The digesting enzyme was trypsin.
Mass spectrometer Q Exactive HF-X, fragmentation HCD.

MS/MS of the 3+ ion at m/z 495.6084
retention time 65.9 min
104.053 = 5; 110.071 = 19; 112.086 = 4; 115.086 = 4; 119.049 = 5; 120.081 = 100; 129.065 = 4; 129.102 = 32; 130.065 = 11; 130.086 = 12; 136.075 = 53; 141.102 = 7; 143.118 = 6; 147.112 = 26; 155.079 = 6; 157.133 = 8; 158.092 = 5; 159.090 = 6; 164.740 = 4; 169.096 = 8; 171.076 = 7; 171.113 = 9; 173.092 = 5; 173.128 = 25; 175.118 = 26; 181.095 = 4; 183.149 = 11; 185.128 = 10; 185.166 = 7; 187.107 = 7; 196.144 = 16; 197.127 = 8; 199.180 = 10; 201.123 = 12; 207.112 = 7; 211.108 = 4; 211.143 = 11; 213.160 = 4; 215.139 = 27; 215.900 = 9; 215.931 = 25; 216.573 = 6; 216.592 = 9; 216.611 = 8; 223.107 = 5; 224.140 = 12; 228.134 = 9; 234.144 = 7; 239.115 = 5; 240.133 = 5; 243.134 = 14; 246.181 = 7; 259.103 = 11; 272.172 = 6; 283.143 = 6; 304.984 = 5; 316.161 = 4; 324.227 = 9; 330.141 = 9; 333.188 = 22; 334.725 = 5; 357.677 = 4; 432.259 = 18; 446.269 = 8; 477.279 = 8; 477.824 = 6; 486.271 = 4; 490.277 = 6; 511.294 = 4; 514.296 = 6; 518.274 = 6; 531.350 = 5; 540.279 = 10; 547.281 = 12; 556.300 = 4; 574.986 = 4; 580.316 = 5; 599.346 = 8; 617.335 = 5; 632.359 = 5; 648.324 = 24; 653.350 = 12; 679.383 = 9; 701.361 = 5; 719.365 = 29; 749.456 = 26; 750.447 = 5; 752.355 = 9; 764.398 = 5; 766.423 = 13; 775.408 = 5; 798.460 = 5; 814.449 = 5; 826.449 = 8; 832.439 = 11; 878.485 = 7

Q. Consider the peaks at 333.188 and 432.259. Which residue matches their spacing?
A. The distance between the peaks is 99.071, which fits the residue mass of valine (V), 99.068.

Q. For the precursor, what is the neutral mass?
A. 1483.803 Da = 3 × (m/z − 1.00728).

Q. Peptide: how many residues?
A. Peptide length = 15 residues.

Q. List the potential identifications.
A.
1. SGNAPILIATDVASR - confident, 99%

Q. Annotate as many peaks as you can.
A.
112.09 → immonium R-NH3
158.09 → y1-NH3
175.12 → y1
259.10 → b3
316.16 → y3-NH3
330.14 → b4
333.19 → y3
432.26 → y4
540.28 → b6
547.28 → y5
648.32 → y6
653.35 → b7
701.36 → y7-H2O
719.37 → y7
814.45 → y8-H2O
832.44 → y8

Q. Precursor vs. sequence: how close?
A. Using the theoretical m/z of 495.6071, one obtains an error of +2.6 ppm.